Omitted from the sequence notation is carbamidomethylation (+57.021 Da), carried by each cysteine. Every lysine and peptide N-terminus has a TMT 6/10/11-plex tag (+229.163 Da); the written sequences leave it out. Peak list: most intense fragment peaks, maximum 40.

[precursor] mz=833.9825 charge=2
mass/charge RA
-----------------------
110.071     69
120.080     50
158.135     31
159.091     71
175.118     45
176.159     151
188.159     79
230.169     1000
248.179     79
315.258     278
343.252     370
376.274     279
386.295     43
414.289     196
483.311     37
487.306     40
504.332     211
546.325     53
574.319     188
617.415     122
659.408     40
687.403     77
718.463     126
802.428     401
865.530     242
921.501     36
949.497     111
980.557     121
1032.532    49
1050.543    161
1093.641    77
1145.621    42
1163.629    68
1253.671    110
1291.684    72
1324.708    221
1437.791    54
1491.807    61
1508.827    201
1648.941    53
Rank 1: IACLDFTLQK [firm]
Modifications: only the fixed ones | Monoisotopic mass: 1665.9530 Da | Precursor error: -1.5 ppm | Bond coverage: 9 of 9 | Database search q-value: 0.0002 | Source protein: T-complex protein 1 subunit alpha (NEMVEDRAFT_v1g109595, A7S924) | Location: 184-193 | Neutral mass: 1665.950 Da
Fragment matches:
376.274: y1
504.332: y2
617.415: y3
718.463: y4
865.530: y5
980.557: y6
1093.641: y7
1253.671: y8
1324.708: y9
343.252: b1
414.289: b2
574.319: b3
687.403: b4
802.428: b5
949.497: b6
1050.543: b7
1163.629: b8
1291.684: b9
487.306: y2-NH3
1032.532: b7-H2O
1145.621: b8-H2O
315.258: a1
386.295: a2
546.325: a3
659.408: a4
921.501: a6
120.080: F immonium
230.169: cleaved tag

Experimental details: The sample was taken from Nematostella vectensis. Sample conditions: material: decellularized mesoglea (extracellular matrix). The proteins were cleaved with trypsin. Instrument = Q Exactive.